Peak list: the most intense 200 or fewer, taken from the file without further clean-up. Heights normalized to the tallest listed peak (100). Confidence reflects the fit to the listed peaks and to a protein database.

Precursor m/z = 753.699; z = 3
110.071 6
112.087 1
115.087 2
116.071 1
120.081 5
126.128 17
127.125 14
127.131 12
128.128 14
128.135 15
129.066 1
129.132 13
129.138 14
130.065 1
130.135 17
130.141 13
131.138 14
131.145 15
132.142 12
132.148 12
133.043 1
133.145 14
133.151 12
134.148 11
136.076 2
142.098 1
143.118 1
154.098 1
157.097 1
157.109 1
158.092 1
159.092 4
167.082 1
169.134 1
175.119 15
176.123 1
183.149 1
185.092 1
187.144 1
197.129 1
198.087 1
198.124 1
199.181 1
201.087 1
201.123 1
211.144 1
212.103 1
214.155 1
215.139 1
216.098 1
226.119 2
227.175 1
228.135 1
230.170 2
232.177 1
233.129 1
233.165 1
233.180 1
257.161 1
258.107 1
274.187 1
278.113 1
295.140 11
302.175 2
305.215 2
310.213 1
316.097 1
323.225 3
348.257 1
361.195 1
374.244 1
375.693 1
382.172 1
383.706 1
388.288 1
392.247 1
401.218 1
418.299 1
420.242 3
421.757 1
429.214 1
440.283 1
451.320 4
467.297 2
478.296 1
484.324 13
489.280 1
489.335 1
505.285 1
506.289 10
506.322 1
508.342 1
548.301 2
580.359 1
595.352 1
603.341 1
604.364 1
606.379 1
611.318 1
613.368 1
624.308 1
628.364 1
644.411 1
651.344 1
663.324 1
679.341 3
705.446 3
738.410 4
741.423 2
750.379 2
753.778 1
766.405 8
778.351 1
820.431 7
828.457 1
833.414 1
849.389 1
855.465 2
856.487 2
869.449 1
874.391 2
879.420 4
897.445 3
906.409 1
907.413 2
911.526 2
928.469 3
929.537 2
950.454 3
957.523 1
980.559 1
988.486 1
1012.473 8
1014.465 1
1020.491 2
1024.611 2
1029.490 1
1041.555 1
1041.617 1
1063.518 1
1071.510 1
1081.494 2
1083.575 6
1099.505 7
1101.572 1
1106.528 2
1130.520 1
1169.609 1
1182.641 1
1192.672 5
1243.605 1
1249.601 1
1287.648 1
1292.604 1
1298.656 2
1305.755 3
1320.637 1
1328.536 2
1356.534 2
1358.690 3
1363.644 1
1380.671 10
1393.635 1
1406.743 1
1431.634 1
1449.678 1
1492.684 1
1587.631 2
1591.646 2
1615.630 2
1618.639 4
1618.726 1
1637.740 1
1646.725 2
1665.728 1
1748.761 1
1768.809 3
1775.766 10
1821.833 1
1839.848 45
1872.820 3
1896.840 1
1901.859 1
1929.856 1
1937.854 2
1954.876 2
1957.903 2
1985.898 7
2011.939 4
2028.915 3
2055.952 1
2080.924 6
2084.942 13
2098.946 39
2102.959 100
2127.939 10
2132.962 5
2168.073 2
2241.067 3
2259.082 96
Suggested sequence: not identified

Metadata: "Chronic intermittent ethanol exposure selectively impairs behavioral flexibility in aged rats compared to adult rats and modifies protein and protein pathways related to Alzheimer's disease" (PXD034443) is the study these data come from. Taxon: Rattus norvegicus. The sample: material: hippocampus; time: young adult (8 weeks old at start); tmt mix: ethanol gavage and water gavage rats; fraction: 21. The digest was prepared with trypsin. Instrument = Q Exactive HF.